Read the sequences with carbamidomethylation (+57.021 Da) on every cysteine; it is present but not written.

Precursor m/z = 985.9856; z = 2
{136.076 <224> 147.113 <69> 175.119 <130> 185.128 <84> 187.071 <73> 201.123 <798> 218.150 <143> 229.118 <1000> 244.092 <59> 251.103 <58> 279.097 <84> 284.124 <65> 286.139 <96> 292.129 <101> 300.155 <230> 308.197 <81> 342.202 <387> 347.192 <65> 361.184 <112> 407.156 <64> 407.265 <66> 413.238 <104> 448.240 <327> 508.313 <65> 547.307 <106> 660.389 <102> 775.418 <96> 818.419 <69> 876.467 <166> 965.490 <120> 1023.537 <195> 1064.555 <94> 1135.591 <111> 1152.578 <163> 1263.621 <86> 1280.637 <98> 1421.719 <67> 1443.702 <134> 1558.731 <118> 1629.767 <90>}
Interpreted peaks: y(1) at 147.113; y(2) at 218.150; y(3) at 347.192; y(4) at 448.240; y(5) at 547.307; y(6) at 660.389; y(7) at 775.418; y(8) at 876.467; y(9) at 1023.537; y(10) at 1152.578; y(11) at 1280.637; y(12) at 1443.702; y(13) at 1558.731; y(14) at 1629.767; b(2) at 229.118; b(3) at 342.202; b(4) at 413.238; a(2) at 201.123; internal LA at 185.128; internal AD at 187.071; internal DY-CO at 251.103; internal DY at 279.097; internal YQ at 292.129; internal LAD at 300.155; internal DYQ at 407.156; imm. Y at 136.076
First choice: DLLADYQEFTDLVTEAK
Chance of being right: 99%
Modifications: none; Precursor error: +2.3 ppm; Matched intensity: 81%; Bonds covered: 15 of 16; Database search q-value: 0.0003

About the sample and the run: The sample was digested using trypsin. Acquired on Q Exactive with HCD.